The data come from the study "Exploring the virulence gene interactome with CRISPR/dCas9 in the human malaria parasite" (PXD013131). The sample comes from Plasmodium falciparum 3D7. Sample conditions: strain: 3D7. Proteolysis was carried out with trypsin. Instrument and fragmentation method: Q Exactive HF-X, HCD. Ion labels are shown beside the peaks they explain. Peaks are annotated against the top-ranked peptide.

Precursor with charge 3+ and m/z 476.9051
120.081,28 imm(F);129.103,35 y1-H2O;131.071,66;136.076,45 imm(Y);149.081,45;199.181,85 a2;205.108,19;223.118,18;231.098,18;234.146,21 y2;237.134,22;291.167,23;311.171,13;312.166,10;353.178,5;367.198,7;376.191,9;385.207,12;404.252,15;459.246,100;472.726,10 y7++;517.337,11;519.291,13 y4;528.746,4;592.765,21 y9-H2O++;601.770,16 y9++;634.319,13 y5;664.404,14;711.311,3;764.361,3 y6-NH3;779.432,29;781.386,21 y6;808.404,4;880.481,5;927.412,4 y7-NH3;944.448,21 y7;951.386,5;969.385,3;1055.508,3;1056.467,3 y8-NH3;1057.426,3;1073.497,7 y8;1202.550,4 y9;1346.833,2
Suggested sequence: LIEEYFDRESK
Reliability: very high
PTMs: none
Elemental formula: C64H97N15O22
Monoisotopic mass: 1427.6933 Da
Error: +0.1 ppm
Backbone bonds with an ion: 7 of 10
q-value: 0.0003
Protein match: Chromodomain-helicase-DNA-binding protein 1 homolog, putative (PF3D7_1023900, Q8IJG6)
Protein's organism: Plasmodium falciparum
Measured neutral mass: 1427.693 Da
Order not shown by the fragments: R8-E9, S10-K11
Further peaks fit a co-eluting peptide: ATDFLISGK (2+, m/z 476.26): 291.167 -> y3, 404.252 -> y4, 517.337 -> y5, 664.404 -> y6, 779.432 -> y7, 880.481 -> y8